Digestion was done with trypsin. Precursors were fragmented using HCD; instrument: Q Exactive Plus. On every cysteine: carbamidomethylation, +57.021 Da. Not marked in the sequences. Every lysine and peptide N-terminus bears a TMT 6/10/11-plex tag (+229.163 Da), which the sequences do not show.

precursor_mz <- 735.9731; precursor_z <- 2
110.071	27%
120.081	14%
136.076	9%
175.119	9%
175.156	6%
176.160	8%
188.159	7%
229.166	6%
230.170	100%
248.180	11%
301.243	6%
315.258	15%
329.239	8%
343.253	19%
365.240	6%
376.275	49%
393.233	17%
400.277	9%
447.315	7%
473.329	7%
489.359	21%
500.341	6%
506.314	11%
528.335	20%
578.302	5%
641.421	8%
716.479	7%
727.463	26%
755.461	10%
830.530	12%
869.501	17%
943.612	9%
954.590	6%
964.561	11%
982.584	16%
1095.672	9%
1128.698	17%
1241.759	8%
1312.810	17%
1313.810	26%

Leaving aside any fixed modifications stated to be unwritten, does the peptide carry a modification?
No.

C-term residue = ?
Lysine, written K.

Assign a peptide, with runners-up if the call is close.
IGQLNNIIK [almost certain, 99%]

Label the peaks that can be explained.
| m/z | ion |
|---|---|
| 230.170 | tag ion |
| 315.258 | a(1) |
| 343.253 | b(1) |
| 376.275 | y(1) |
| 400.277 | b(2) |
| 489.359 | y(2) |
| 500.341 | a(3) |
| 528.335 | b(3) |
| 641.421 | b(4) |
| 716.479 | y(4) |
| 727.463 | precursor-17^2+ |
| 755.461 | b(5) |
| 830.530 | y(5) |
| 869.501 | b(6) |
| 943.612 | y(6) |
| 954.590 | a(7) |
| 982.584 | b(7) |
| 1095.672 | b(8) |
| 1128.698 | y(8) |

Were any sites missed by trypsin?
Zero.

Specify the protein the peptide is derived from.
Structural maintenance of chromosomes protein 5 (SMC5, Q5ZJY5), residues 421 to 429.

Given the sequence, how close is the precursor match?
Computed m/z 735.9740, giving -1.3 ppm error.

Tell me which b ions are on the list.
b1, b2, b3, b4, b5, b6, b7 and b8.